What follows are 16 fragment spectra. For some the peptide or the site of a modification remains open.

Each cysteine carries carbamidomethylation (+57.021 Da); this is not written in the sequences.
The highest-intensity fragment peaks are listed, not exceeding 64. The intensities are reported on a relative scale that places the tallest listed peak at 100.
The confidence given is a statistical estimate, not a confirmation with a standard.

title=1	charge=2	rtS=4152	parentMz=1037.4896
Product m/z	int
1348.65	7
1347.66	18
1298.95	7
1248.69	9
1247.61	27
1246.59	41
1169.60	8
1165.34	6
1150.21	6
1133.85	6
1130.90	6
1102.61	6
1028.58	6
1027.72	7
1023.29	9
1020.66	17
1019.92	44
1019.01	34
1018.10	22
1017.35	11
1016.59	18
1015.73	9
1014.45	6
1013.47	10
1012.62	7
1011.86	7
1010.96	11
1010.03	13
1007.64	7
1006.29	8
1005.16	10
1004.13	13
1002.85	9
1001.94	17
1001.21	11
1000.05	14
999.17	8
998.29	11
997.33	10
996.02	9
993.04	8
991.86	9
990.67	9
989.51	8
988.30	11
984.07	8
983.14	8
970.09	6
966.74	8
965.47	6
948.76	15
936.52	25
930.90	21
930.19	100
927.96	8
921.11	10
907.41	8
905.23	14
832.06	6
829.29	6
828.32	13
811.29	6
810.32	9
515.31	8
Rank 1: SQPWDLTPMLSSSEPWGR, probability 0.90
Matched intensity: 31%
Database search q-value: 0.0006
Neutral mass: 2072.965 Da
Annotated peaks:
* 515.31 = y4
* 905.23 = y8
* 1246.59 = y11
* 1347.66 = y12
* 930.19 = y16 2+
* 828.32 = b7
* 1169.60 = b10
* 810.32 = b7-H2O
* 907.41 = b8-H2O
* 829.29 = b7 isotope
* 1247.61 = y11 isotope
* 1348.65 = y12 isotope

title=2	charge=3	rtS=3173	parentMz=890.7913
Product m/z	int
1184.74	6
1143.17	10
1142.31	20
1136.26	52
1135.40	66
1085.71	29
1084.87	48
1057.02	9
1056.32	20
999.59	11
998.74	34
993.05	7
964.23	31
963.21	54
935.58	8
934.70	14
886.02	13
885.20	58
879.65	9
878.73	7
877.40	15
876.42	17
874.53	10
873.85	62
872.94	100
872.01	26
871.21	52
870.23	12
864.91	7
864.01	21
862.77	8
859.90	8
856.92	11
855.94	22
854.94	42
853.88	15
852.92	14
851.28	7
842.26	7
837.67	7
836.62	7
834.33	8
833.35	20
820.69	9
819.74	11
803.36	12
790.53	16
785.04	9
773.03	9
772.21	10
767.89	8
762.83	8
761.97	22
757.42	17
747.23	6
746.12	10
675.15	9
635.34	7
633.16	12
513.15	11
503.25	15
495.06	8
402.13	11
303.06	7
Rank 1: [Acetyl]-MEVTGDAGVPESGEIRTLKPCLLR, probability 0.99
Matched intensity: 27%
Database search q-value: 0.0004
Neutral mass: 2669.352 Da
Annotated peaks:
* 635.34 = y10 2+
* 772.21 = y13 2+
* 836.62 = y14 2+
* 934.70 = y16 2+
* 963.21 = y17 2+
* 998.74 = y18 2+
* 1056.32 = y19 2+
* 1084.87 = y20 2+
* 1184.74 = y22 2+
* 303.06 = b2
* 402.13 = b3
* 503.25 = b4
* 675.15 = b6
* 746.12 = b7
* 803.36 = b8
* 1135.40 = y21 2+ or b21 2+
* 747.23 = b7 isotope

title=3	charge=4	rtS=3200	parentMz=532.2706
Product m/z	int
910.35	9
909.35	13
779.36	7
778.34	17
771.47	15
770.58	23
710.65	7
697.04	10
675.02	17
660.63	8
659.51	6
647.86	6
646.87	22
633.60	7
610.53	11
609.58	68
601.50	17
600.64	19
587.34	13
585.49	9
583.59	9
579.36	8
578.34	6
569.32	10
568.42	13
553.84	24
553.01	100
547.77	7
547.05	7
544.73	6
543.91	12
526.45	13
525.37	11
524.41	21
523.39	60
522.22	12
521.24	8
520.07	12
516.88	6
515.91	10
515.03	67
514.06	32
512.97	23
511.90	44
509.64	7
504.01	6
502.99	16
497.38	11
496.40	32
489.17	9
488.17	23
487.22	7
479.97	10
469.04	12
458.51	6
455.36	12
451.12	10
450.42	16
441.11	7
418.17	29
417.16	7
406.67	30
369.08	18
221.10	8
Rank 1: KSFNDDAMLIEKFVDTPR, probability 0.99
Matched intensity: 48%
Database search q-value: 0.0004
Neutral mass: 2125.053 Da
Annotated peaks:
* 488.17 = y4
* 587.34 = y5
* 496.40 = y8 2+
* 553.01 = y9 2+
* 369.08 = y9 3+
* 609.58 = y10 2+
* 406.67 = y10 3+
* 675.02 = y11 2+
* 450.42 = y11 3+
* 710.65 = y12 2+
* 778.34 = b7
* 909.35 = b8
* 455.36 = b8 2+
* 511.90 = b9 2+
* 568.42 = b10 2+
* 697.04 = b12 2+
* 770.58 = b13 2+
* 514.06 = b13 3+
* 585.49 = b15 3+
* 489.17 = y4 isotope
* 779.36 = b7 isotope
* 910.35 = b8 isotope

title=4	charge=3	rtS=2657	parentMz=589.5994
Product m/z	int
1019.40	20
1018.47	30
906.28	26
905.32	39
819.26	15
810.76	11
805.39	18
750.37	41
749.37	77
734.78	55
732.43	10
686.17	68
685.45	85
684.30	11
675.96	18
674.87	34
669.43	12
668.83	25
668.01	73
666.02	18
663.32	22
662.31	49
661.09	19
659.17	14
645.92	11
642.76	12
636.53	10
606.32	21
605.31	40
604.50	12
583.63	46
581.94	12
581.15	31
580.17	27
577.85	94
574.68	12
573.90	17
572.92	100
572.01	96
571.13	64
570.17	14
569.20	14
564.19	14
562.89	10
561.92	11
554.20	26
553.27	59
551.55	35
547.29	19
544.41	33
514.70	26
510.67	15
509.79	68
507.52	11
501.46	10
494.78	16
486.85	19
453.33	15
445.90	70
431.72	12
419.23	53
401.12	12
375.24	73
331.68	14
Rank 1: DAVQNCCGISKTEER, probability 0.90
Matched intensity: 37%
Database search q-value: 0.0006
Neutral mass: 1765.776 Da
Annotated peaks:
* 662.31 = y5
* 331.68 = y5 2+
* 749.37 = y6
* 375.24 = y6 2+
* 431.72 = y7 2+
* 494.78 = y12 3+
* 551.55 = y14 3+
* 905.32 = b8
* 453.33 = b8 2+
* 1018.47 = b9
* 509.79 = b9 2+
* 553.27 = b10 2+
* 668.01 = b12 2+
* 544.41 = b10-H2O 2+
* 583.63 = precursor-H2O 3+
* 663.32 = y5 isotope
* 750.37 = y6 isotope
* 906.28 = b8 isotope
* 1019.40 = b9 isotope

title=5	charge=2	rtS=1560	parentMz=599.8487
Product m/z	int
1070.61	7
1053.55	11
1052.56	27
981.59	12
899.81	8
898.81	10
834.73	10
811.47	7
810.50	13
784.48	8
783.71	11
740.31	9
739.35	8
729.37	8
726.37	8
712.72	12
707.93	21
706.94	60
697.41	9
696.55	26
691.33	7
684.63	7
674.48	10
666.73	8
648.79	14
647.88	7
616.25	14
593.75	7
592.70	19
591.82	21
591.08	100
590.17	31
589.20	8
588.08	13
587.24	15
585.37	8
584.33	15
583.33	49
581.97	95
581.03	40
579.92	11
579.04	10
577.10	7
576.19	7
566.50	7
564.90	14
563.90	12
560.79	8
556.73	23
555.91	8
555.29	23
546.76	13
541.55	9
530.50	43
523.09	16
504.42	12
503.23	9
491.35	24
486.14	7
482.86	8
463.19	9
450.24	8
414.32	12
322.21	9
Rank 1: [Acetyl]-ASRLLLNNGAK, probability 0.99
Matched intensity: 28%
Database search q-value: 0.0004
Neutral mass: 1197.683 Da
Annotated peaks:
* 503.23 = y5
* 616.25 = y6
* 729.37 = y7
* 583.33 = b5
* 696.55 = b6
* 810.50 = b7
* 1052.56 = b10
* 486.14 = y5-NH3
* 981.59 = b9 or y9-NH3
* 591.08 = precursor-H2O 2+
* 584.33 = b5 isotope
* 697.41 = b6 isotope
* 811.47 = b7 isotope
* 1053.55 = b10 isotope

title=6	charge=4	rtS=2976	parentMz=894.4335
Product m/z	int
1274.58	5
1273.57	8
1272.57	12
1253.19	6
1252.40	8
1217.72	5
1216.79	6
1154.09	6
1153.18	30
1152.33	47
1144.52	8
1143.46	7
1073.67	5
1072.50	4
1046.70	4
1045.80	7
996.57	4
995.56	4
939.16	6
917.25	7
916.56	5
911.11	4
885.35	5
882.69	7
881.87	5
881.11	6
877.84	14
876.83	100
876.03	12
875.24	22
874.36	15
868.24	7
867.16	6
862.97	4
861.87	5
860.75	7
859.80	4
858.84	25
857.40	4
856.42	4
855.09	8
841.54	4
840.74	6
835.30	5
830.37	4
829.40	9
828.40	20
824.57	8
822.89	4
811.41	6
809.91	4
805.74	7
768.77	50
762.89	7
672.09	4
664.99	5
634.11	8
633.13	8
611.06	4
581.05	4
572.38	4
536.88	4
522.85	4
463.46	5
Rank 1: [Acetyl]-AQSRDGGNPFAEPSELDNPFQDPAVIQHRPSR, probability 0.90
Matched intensity: 27%
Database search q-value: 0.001
Neutral mass: 3573.705 Da
Annotated peaks:
* 939.16 = y16 2+
* 995.56 = y17 2+
* 1152.33 = y20 2+
* 768.77 = y20 3+
* 1216.79 = y21 2+
* 1252.40 = y22 2+
* 828.40 = b8
* 1072.50 = b10
* 1272.57 = b12
* 829.40 = b8 isotope
* 1273.57 = b12 isotope

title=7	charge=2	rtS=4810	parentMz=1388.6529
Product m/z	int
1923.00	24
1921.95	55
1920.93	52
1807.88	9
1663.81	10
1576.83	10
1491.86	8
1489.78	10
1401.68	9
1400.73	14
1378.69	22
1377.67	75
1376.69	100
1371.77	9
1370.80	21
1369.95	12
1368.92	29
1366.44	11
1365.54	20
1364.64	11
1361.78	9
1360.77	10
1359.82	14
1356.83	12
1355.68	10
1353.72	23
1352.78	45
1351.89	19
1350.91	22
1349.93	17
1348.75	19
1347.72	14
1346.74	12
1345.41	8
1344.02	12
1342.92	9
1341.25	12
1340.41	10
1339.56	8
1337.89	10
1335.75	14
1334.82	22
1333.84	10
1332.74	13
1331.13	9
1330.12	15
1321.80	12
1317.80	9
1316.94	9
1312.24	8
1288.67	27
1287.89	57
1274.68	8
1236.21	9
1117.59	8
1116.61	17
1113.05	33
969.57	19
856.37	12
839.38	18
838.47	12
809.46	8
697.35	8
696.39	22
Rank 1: TTPEEIANPCSSIPYFCLPTFGFK, probability 0.90
Matched intensity: 44%
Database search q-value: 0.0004
Neutral mass: 2775.291 Da
Annotated peaks:
* 696.39 = y6
* 809.46 = y7
* 969.57 = y8
* 1116.61 = y9
* 1376.69 = y11
* 1489.78 = y12
* 1576.83 = y13
* 1663.81 = y14
* 1920.93 = y16
* 1287.89 = y22 2+
* 856.37 = b8
* 1400.73 = b13
* 1807.88 = b16
* 838.47 = b8-H2O
* 839.38 = b8-NH3
* 697.35 = y6 isotope
* 1117.59 = y9 isotope
* 1377.67 = y11 isotope
* 1401.68 = b13 isotope
* 1921.95 = y16 isotope

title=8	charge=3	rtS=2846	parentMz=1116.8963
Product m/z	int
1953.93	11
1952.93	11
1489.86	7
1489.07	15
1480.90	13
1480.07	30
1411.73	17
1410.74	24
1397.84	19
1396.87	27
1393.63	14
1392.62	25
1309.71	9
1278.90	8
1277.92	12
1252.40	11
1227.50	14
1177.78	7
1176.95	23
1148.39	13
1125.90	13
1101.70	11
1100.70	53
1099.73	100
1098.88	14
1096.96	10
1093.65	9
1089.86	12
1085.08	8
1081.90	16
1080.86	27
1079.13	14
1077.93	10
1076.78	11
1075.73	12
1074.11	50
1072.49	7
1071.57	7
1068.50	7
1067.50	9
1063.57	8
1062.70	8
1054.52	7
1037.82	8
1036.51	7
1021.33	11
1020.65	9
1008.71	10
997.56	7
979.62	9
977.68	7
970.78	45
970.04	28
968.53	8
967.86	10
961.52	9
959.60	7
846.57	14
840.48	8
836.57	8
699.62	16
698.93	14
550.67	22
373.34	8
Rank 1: YTSTLGTATTGGPTTPAGSTEPTVPGVATSTLPTR, probability 0.90
Matched intensity: 56%
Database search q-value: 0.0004
Neutral mass: 3347.667 Da
Annotated peaks:
* 373.34 = y3
* 846.57 = y8
* 1099.73 = y11
* 550.67 = y11 2+
* 1396.87 = y14
* 698.93 = y14 2+
* 970.04 = y20 2+
* 1020.65 = y21 2+
* 1148.39 = y24 2+
* 1176.95 = y25 2+
* 1227.50 = y26 2+
* 1277.92 = y27 2+
* 997.56 = b10
* 1054.52 = b11
* 1309.71 = b14
* 1410.74 = b15
* 1952.93 = b21
* 1125.90 = b24 2+
* 1252.40 = b27 2+
* 1489.07 = b32 2+
* 979.62 = b10-H2O
* 1036.51 = b11-H2O
* 1093.65 = b12-H2O
* 1480.07 = b32-H2O 2+
* 1392.62 = y30 2+ or b15-H2O
* 1100.70 = y11 isotope
* 1397.84 = y14 isotope
* 1411.73 = b15 isotope
* 1953.93 = b21 isotope

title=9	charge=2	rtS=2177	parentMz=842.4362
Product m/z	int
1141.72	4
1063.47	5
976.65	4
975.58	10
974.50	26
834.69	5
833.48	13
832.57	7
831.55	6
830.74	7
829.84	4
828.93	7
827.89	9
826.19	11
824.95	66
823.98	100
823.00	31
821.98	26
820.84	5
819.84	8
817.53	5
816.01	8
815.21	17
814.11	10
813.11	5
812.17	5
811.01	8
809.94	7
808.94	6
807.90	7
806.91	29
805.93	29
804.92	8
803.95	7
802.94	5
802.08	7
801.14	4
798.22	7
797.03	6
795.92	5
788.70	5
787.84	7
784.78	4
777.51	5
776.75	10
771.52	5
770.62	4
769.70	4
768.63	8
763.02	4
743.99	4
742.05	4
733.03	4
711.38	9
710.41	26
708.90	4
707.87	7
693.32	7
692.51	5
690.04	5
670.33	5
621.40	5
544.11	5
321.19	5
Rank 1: LHLPCPQQPPQQQL, probability 0.60
Neutral mass: 1682.858 Da
Annotated peaks:
* 710.41 = y6
* 1063.47 = y9
* 621.40 = b5
* 974.50 = b8
* 693.32 = y6-NH3
* 833.48 = precursor-H2O 2+
* 711.38 = y6 isotope
* 975.58 = b8 isotope

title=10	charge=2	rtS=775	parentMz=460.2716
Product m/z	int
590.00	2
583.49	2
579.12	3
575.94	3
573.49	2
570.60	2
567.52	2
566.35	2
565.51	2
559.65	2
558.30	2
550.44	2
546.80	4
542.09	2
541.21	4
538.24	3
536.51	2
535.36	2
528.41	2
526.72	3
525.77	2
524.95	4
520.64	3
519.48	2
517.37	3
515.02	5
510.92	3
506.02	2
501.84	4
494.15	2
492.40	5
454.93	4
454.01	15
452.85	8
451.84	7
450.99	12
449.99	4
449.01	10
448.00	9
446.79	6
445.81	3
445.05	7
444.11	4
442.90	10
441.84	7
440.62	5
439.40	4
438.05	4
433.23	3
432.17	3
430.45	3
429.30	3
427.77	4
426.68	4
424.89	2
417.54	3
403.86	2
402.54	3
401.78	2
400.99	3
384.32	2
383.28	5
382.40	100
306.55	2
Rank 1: no confident match
Neutral mass: 918.529 Da

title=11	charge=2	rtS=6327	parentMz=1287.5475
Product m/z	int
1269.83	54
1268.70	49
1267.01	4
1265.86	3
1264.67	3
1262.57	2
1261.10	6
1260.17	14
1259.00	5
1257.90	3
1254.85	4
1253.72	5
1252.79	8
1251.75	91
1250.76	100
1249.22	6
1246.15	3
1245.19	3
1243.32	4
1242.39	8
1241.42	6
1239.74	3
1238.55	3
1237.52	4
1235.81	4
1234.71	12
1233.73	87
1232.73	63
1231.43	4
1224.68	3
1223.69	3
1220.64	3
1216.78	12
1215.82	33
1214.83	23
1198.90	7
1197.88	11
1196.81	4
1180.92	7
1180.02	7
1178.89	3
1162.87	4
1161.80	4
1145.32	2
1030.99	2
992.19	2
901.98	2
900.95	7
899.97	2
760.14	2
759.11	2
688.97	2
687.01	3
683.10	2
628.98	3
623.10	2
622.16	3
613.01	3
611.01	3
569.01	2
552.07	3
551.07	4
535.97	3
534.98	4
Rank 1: none found
Neutral mass: 2573.080 Da

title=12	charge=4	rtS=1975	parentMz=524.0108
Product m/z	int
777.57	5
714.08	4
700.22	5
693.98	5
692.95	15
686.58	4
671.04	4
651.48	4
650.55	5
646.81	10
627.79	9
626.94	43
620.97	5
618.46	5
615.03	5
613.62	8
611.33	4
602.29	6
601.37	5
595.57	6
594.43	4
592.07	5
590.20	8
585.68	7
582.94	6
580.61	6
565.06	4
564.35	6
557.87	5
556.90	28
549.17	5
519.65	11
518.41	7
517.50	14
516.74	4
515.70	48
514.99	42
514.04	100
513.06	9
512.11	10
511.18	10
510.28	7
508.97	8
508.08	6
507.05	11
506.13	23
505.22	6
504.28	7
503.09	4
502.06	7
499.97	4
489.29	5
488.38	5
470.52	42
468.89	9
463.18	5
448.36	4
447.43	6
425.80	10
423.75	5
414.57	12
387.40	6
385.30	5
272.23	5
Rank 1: QSPLTYEDHGAPFAGHLPR, probability 0.25
Neutral mass: 2092.014 Da
Annotated peaks:
* 272.23 = y2
* 385.30 = y3
* 425.80 = y12 3+
* 468.89 = y13 3+
* 556.90 = y15 3+
* 626.94 = y17 3+
* 519.65 = precursor-H2O 4+

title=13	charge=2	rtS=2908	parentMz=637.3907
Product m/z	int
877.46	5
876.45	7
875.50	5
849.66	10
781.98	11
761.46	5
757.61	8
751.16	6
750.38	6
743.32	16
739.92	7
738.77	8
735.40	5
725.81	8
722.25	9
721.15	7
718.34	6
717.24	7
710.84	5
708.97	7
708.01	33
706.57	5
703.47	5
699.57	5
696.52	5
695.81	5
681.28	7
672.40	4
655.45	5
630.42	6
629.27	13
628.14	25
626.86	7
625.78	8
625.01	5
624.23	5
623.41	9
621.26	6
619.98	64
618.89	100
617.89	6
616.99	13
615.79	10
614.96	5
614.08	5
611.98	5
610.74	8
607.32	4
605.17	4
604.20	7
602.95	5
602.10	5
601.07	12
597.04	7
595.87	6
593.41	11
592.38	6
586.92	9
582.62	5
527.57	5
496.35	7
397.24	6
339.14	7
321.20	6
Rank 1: not identified
Neutral mass: 1272.767 Da

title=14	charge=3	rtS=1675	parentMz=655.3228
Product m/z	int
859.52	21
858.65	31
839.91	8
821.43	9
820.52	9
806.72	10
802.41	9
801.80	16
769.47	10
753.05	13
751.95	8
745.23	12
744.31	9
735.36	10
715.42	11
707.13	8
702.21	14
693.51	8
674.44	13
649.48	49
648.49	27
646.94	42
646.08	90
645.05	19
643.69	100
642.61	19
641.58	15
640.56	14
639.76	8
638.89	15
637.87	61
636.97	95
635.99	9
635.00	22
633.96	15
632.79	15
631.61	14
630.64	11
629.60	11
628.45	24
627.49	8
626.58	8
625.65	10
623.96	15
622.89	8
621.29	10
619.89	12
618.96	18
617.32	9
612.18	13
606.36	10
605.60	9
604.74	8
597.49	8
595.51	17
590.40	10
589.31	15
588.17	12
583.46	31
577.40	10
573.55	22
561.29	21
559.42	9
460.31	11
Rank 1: no confident match
Neutral mass: 1962.947 Da

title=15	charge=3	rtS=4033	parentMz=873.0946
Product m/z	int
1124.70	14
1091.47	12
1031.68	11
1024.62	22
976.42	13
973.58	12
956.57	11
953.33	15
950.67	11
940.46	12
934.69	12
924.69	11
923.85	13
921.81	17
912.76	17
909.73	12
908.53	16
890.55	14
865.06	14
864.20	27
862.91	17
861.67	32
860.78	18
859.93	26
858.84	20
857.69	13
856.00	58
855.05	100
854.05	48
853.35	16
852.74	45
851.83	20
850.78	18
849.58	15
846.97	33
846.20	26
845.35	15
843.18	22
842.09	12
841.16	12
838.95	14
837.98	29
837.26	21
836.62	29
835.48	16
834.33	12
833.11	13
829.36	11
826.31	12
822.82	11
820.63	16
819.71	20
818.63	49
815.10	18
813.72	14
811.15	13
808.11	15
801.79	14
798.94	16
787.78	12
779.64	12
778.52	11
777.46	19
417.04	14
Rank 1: no peptide assigned
Neutral mass: 2616.262 Da

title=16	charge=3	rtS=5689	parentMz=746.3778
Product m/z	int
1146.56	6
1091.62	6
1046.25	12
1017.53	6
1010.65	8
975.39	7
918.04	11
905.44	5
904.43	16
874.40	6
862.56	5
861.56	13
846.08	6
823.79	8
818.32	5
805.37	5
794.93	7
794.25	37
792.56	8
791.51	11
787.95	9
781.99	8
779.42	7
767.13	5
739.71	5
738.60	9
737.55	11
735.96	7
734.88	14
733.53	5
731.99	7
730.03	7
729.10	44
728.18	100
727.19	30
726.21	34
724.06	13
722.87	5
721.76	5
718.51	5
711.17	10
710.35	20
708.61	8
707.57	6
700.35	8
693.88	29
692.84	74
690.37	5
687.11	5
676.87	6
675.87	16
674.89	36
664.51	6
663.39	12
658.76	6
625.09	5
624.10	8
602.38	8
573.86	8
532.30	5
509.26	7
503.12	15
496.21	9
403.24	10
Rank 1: no reliable match
Neutral mass: 2236.112 Da

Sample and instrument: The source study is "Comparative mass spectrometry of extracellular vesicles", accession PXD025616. The study's record names Homo sapiens and Mus musculus. Recorded for this sample: treatment: ITGAV immunoprecipitation; extract: anti-ITGAV pull-down with streptavidin magnetic beads. Enzyme: trypsin. How were the spectra acquired? On Orbitrap Fusion Lumos, using CID. Fragment m/z values are accurate only to about 0.5.